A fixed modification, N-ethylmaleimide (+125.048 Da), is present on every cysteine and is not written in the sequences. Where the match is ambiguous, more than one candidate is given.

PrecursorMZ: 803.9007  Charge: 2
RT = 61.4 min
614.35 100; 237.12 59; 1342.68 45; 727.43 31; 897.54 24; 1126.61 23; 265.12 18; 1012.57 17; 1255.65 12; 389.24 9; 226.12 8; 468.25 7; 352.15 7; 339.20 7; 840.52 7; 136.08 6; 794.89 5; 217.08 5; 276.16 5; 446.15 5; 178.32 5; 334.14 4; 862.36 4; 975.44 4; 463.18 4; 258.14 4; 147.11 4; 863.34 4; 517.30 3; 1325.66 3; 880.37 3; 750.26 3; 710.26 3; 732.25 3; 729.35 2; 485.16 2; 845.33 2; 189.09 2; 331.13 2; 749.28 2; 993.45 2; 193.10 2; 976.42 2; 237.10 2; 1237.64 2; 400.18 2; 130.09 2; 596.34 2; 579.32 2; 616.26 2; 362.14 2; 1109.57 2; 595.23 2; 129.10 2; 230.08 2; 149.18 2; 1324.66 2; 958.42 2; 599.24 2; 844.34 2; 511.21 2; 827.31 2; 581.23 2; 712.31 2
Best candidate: TYSENDGLLPQLEK (confident, 99%)
Chemical formula: C70H111N17O26
Bond coverage: 12 of 13
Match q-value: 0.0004
Labelled peaks:
614.35 100 [y5]; 237.12 59 [a2]; 1342.68 45 [y12]; 727.43 31 [y6]; 897.54 24 [y8]; 1126.61 23 [y10]; 265.12 18 [b2]; 1012.57 17 [y9]; 1255.65 12 [y11]; 389.24 9 [y3]; 226.12 8 [int PQ]; 468.25 7 [int PQLE]; 352.15 7 [b3]; 339.20 7 [int LPQ]; 840.52 7 [y7]; 136.08 6 [immonium Y]; 794.89 5 [precursor-18^2+]; 217.08 5 [int SE]; 276.16 5 [y2]; 446.15 5 [int SEND]; 178.32 5 [none]; 334.14 4 [b3-18]; 862.36 4 [b8-18]; 975.44 4 [b9-18]; 463.18 4 [b4-18]; 258.14 4 [y2-18]; 147.11 4 [y1]; 863.34 4 [b8-17]; 517.30 3 [y4]; 1325.66 3 [y12-17]; 880.37 3 [b8]; 750.26 3 [b7-17]; 710.26 3 [b6]; 732.25 3 [none]; 729.35 2 [none]; 485.16 2 [none]; 845.33 2 [none]; 189.09 2 [int SE-28]; 331.13 2 [int SEN]; 749.28 2 [b7-18]; 993.45 2 [b9]; 193.10 2 [none]; 976.42 2 [b9-17]; 237.10 2 [none]; 1237.64 2 [y11-18]; 400.18 2 [int NDGL]; 130.09 2 [y1-17]; 596.34 2 [y5-18]; 579.32 2 [none]; 616.26 2 [none]; 362.14 2 [none]; 1109.57 2 [y10-17]; 595.23 2 [b5]; 129.10 2 [y1-18]; 230.08 2 [int ND]; 149.18 2 [none]; 1324.66 2 [y12-18]; 958.42 2 [none]; 599.24 2 [none]; 844.34 2 [none]; 511.21 2 [none]; 827.31 2 [none]; 581.23 2 [none]; 712.31 2 [none]

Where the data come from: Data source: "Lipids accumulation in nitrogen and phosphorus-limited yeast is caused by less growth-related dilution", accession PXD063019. The study's record names Yarrowia lipolytica and Rhodotorula toruloides. enzyme=trypsin. Spectra were acquired by HCD fragmentation.